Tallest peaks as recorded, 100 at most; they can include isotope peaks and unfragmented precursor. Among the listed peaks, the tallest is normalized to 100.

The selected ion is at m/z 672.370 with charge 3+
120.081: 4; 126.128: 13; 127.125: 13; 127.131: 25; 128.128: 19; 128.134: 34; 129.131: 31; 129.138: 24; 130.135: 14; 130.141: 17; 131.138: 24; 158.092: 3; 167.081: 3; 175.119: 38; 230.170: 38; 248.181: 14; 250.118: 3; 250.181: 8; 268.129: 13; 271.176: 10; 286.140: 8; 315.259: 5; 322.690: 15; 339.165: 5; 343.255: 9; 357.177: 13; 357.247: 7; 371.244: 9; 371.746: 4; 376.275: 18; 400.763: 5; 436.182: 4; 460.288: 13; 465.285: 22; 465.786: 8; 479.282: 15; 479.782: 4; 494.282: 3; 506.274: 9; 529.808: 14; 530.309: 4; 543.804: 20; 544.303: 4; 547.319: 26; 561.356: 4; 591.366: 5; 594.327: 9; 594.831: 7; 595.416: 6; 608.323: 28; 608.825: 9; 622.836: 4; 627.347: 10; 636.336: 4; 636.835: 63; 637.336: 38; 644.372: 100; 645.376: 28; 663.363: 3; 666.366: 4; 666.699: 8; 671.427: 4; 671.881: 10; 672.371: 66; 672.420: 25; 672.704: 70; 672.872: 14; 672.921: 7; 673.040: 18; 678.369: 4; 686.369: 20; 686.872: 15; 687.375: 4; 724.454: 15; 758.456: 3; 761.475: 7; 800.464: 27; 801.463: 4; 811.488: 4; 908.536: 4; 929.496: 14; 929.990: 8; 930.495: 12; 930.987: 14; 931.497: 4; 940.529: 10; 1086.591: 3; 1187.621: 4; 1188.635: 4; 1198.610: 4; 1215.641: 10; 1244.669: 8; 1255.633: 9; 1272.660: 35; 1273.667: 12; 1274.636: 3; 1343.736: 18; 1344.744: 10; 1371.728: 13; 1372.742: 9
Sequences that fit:
  [TMT6plex]-IRLESEEEGVPSTAIR (prob. 99%)
Mods: a TMT 6/10/11-plex tag on the N-terminus
Chemical formula: C83[13C]4H148N23[15N]O30
Monoisotopic mass: 2014.0898 Da
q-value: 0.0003
Protein's organism: Homo sapiens
Peak labels:
  126.128 reporter ion
  127.125 reporter ion
  127.131 reporter ion
  128.128 reporter ion
  128.134 reporter ion
  129.131 reporter ion
  129.138 reporter ion
  130.135 reporter ion
  130.141 reporter ion
  131.138 reporter ion
  158.092 y1-NH3
  175.119 y1
  230.170 whole tag
  250.181 b2(2+)
  268.129 internal EGV-H2O
  271.176 y2-NH3
  286.140 internal EGV
  315.259 a1
  322.690 y6(2+)
  343.255 b1
  357.177 internal PSTA
  371.244 b4(2+)
  371.746 b4(2+) 13C
  460.288 y4
  479.282 b6(2+)
  479.782 b6(2+) 13C
  543.804 b7(2+)
  544.303 b7(2+) 13C
  547.319 y5
  595.416 b3-NH3
  608.323 b8(2+)
  608.825 b8(2+) 13C
  627.347 y6-NH3
  636.835 b9(2+)
  637.336 b9(2+) 13C
  644.372 y6
  645.376 y6 13C
  666.366 parent-H2O(3+)
  666.699 parent-NH3(3+)
  672.371 parent(3+)
  672.704 parent(3+) 13C
  673.040 parent(3+) 13C2
  686.369 b10(2+)
  686.872 b10(2+) 13C
  687.375 b10(2+) 13C2
  724.454 b4-NH3
  800.464 y8
  801.463 y8 13C
  811.488 b5-NH3
  929.496 y9
  930.495 y9 13C
  931.497 y9 13C2
  940.529 b6-NH3
  1086.591 b7
  1198.610 b8-NH3
  1215.641 b8
  1244.669 a9
  1255.633 b9-NH3
  1272.660 b9
  1273.667 b9 13C
  1343.736 a10
  1344.744 a10 13C
  1371.728 b10
  1372.742 b10 13C

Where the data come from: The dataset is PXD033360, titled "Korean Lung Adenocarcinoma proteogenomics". The specimen is from Homo sapiens. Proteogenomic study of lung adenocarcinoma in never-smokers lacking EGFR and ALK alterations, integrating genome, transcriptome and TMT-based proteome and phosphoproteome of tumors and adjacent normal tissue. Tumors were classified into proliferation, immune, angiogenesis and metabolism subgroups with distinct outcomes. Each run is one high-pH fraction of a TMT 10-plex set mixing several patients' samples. Conditions of this sample: material: lung tissue; clinical group: never-smoker lung adenocarcinoma without EGFR or ALK alteration; extract: tryptic peptides, high-pH reversed-phase fraction, global proteome; fraction: 5. Digest: trypsin. Spectra from Q Exactive, fragmentation method HCD.